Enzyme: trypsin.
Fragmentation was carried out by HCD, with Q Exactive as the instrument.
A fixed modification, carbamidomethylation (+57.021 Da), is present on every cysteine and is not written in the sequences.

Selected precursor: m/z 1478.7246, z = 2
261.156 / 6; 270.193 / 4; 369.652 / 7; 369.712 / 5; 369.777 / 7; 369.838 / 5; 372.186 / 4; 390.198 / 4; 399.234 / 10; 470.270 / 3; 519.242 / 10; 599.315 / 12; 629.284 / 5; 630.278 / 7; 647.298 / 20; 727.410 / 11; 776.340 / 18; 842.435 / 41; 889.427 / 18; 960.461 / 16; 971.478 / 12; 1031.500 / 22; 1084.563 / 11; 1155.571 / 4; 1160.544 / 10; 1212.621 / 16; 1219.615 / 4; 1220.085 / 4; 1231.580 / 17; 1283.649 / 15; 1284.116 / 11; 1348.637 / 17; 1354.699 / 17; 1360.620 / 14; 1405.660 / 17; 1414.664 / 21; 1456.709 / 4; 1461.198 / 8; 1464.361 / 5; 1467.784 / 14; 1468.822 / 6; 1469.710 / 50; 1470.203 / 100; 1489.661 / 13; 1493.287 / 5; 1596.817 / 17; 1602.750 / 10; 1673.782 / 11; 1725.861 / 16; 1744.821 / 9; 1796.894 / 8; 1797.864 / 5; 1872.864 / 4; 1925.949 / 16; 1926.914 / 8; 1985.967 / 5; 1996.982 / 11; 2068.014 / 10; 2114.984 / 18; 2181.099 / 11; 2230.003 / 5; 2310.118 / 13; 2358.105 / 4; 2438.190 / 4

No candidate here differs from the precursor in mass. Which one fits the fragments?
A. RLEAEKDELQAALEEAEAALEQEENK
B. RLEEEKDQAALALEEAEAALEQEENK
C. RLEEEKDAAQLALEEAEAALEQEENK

Choose A, RLEAEKDELQAALEEAEAALEQEENK. How many b and y ions match? 46 for A, 33 for B and 35 for C.

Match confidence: firm
Annotation:
  261.156 y2+
  270.193 b2+
  372.186 y3-H2O+
  390.198 y3+
  399.234 b3+
  470.270 b4+
  519.242 y4+
  599.315 b5+
  629.284 y5-H2O+
  630.278 y5-NH3+
  647.298 y5+
  727.410 b6+
  776.340 y6+
  842.435 b7+
  889.427 y7+
  960.461 y8+
  971.478 b8+
  1031.500 y9+
  1084.563 b9+
  1155.571 b21++
  1160.544 y10+
  1212.621 b10+
  1219.615 b22++
  1231.580 y11+
  1283.649 b11+
  1284.116 b23++
  1348.637 b24++
  1354.699 b12+
  1360.620 y12+
  1405.660 b25++
  1467.784 b13+
  1469.710 precursor-H2O++
  1470.203 precursor-NH3++
  1489.661 y13+
  1596.817 b14+
  1602.750 y14+
  1673.782 y15+
  1725.861 b15+
  1744.821 y16+
  1796.894 b16+
  1872.864 y17+
  1925.949 b17+
  1985.967 y18+
  1996.982 b18+
  2068.014 b19+
  2114.984 y19+
  2181.099 b20+
  2230.003 y20+
  2310.118 b21+
  2358.105 y21+
  2438.190 b22+